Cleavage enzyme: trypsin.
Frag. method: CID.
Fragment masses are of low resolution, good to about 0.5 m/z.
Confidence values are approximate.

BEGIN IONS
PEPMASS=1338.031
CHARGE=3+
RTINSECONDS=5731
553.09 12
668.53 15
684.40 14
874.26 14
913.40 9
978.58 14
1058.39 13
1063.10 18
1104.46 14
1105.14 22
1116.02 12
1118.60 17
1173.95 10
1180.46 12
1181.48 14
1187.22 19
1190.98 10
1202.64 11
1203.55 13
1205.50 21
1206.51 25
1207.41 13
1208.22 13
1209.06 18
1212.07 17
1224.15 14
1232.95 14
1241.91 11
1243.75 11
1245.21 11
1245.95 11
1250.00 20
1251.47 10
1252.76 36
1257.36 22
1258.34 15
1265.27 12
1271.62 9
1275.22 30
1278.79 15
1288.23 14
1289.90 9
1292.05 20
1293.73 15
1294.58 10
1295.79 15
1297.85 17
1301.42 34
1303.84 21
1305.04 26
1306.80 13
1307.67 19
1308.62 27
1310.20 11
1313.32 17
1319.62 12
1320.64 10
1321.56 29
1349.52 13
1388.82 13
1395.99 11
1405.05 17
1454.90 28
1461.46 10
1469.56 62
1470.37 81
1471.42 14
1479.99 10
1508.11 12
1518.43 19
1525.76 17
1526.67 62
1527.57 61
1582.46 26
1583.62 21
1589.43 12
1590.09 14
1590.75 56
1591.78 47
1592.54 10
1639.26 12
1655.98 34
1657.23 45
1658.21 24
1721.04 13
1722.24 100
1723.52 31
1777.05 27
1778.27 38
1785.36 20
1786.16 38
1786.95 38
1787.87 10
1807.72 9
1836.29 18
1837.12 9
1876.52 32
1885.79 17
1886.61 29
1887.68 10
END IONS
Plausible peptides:
1. QLTVQMMQN[Deamidated]PQILAALQERLDGLVDTPTGYIESLPK	15%
2. QLTVQMMQ[Deamidated]NPQILAALQERLDGLVDTPTGYIESLPK	15%
Marked peaks under the best match: 684.40 (b6-NH3), 1104.46 (y10), 1116.02 (y20++), 1205.50 (y11), 1208.22 (y22++), 1212.07 (b21++), 1243.75 (y23++), 1454.90 (b26++), 1469.56 (y27++), 1526.67 (b13 or y28++), 1590.75 (y29++), 1722.24 (y31++), 1786.16 (y32++)